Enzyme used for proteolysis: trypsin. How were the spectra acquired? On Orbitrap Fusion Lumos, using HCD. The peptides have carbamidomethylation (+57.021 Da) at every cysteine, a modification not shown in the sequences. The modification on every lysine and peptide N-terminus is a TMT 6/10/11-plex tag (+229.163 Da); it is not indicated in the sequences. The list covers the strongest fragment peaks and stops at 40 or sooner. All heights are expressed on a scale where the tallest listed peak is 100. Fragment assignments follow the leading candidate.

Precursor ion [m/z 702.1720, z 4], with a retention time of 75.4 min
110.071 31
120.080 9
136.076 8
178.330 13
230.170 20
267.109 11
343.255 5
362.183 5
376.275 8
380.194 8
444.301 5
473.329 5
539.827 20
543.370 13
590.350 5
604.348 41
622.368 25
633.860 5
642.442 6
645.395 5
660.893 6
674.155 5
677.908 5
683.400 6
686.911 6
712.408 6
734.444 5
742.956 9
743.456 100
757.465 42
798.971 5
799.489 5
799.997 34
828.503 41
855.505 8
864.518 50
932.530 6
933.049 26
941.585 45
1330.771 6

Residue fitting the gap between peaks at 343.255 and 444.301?
The residue matching the gap of 101.046 is threonine (T), residue mass 101.048.

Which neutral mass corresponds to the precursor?
2804.659 Da; that is (m/z − 1.00728) times 4.

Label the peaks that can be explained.
932.53 y7 | 645.40 y8^2+ +K | 743.46 y10^2+ +PV | 800.00 y11^2+ +I | 864.52 y12^2+ +E | 933.05 y13^2+ +H | 622.37 y13^3+ | 343.26 b1 +I | 444.30 b2 +T | 543.37 b3 +V | 642.44 b4 +V | 757.47 b5 +D | 828.50 b6 +A | 941.59 b7 +L | 539.83 b8^2+ +H | 604.35 b9^2+ +E | 660.89 b10^2+ +I | 734.44 y10-H2O^2+ | 267.11 HE internal | 362.18 LHE-H2O internal | 380.19 LHE internal | 110.07 imm. H | 230.17 whole tag

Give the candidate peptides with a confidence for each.
ITVVDALHEIPVKKGEGAEL
Confidence in the match: high

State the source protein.
Insulin-like growth factor-binding protein 7 (IGFBP7, Q16270), residues 263 to 282.

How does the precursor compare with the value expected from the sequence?
Calc. m/z 702.1728, error -1.1 ppm.

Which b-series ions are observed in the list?
b1, b2, b3, b4, b5, b6, b7, b8, b9 and b10.

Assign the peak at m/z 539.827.
At m/z 539.827 the ion is b8^2+, which denotes the first 8 residues (ITVVDALH), charge 2+.